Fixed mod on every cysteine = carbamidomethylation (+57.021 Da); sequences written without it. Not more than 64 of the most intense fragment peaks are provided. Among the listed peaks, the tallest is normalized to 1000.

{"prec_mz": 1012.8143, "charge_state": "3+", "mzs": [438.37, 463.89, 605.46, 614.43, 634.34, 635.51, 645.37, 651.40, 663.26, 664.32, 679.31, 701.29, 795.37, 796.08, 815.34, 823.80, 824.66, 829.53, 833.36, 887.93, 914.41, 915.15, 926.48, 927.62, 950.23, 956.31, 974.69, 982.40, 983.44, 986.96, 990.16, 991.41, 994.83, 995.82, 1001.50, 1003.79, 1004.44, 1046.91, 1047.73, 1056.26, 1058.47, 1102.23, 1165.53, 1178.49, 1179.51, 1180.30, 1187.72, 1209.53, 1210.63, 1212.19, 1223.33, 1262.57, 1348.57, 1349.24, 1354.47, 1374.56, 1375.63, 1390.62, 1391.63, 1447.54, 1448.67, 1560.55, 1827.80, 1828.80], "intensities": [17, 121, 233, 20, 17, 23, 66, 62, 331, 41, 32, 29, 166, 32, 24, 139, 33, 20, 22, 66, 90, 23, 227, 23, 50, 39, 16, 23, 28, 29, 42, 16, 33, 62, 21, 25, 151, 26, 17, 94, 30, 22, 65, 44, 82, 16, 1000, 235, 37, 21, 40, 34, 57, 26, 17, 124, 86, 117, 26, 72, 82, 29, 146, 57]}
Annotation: -
Best hit: unassigned

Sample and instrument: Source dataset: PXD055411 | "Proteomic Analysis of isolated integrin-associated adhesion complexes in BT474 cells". Origin (species): Homo sapiens. Conditions of this sample: strain: BT474; material: isolated integrin-associated adhesion complexes. Spectra from LTQ FT. Fragments were measured at unit resolution, so match them within 0.5 m/z.